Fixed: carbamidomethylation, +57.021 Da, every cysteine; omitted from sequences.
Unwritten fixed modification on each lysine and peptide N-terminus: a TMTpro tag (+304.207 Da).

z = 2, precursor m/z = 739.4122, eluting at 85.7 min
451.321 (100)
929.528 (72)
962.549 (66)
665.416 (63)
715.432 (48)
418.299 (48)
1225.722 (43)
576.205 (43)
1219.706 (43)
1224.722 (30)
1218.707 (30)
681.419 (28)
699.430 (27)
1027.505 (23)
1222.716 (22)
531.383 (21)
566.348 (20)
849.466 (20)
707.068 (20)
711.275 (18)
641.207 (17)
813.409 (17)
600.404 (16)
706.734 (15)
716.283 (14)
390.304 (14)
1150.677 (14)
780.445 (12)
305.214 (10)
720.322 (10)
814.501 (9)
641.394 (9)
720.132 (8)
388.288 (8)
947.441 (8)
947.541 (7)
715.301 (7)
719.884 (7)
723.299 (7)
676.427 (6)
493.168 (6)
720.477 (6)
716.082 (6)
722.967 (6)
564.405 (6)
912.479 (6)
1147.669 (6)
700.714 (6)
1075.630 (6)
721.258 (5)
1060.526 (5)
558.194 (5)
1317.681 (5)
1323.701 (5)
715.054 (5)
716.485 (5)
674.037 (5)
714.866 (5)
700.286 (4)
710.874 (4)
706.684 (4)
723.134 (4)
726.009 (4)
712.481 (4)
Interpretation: ILS[Phospho]DVDK, 50% / IIS[Phospho]DVDK, 50%
Measured neutral mass: 1476.810 Da
Peak assignments, taking the likeliest candidate: y1 = 451.321 | y2 = 566.348 | y3 = 665.416 | y4 = 780.445 | y5 = 947.441 | y6 = 1060.526 | b1 = 418.299 | b2 = 531.383 | b4 = 813.409 | b5 = 912.479 | b6 = 1027.505 | y5-98 = 849.466 | y6-98 = 962.549 | b3-98 = 600.404 | b4-98 = 715.432 | b5-98 = 814.501 | b6-98 = 929.528 | a1 = 390.304 | tag ion = 305.214

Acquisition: The sample derives from Plasmodium falciparum 3D7. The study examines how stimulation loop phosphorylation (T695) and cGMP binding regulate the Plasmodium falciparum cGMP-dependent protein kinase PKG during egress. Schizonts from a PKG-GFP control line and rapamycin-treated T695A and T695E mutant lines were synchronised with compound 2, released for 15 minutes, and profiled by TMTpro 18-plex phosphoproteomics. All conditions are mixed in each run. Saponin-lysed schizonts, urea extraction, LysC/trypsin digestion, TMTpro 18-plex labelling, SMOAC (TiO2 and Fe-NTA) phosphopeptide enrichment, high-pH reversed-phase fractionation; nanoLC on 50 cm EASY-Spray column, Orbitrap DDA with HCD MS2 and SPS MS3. Recorded for this sample: strain: 3D7; material: schizonts; treatment: compound 2 for 2 h then washout for 15 min; extract: phosphopeptides (SMOAC TiO2 and Fe-NTA), high pH reversed-phase fraction; tmt mix: PKG-GFP control, pkg T695A and pkg T695E lines (rapamycin treated), 3 biological x 2 technical replicates; fraction: 4. The proteins were cleaved with trypsin. Fragmentation: CID; instrument: Orbitrap Eclipse.